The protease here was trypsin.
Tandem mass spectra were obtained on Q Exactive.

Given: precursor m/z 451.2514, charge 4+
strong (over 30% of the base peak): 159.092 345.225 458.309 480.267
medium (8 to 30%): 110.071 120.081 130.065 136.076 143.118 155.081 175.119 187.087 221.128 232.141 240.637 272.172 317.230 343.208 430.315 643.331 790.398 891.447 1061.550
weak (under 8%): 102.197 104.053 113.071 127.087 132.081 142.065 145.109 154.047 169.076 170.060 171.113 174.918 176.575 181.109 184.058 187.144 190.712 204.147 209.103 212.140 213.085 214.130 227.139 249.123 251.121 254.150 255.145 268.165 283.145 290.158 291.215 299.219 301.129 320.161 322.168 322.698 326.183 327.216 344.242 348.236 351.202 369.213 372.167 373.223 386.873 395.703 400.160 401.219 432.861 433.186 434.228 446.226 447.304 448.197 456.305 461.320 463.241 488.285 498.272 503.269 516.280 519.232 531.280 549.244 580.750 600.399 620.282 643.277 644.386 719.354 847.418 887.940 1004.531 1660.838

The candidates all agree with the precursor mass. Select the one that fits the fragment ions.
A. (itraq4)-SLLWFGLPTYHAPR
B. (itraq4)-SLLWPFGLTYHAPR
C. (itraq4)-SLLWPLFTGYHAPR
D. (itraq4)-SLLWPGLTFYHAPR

D - (itraq4)-SLLWPGLTFYHAPR.

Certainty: secure
Labelled peaks: 159.092 [imm. W] | 345.225 [b2] | 458.309 [b3] | 480.267 [y4] | 155.081 [int PG] | 232.141 [b1] | 643.331 [y5] | 343.208 [y3] | 430.315 [a3] | 891.447 [y7] | 790.398 [y6] | 272.172 [y2] | 110.071 [imm. H] | 175.119 [y1] | 240.637 [y4++] | 136.076 [imm. Y] | 120.081 [imm. F] | 143.118 [int GL-CO] | 1061.550 [y9] | 317.230 [a2] | 221.128 [int TF-CO] | 446.226 [y7++] | 268.165 [int PGL] | 255.145 [y2-NH3] | 209.103 [int HA] | 301.129 [int YH] | 127.087 [int PG-CO] | 322.168 [y5++] | 145.109 [tag ion] | 448.197 [int FYH] | 395.703 [y6++] | 531.280 [y9++] | 171.113 [int GL] | 326.183 [y3-NH3] | 1004.531 [y8] | 204.147 [a1] | 249.123 [int TF] | 386.873 [y10+++] | 463.241 [y4-NH3] | 549.244 [int TFYH] | 644.386 [b4] | 519.232 [int FYHA] | 369.213 [int PGLT] | 372.167 [int YHA] | 181.109 [int HA-CO] | 516.280 [int PGLTF] | 327.216 [b2-H2O]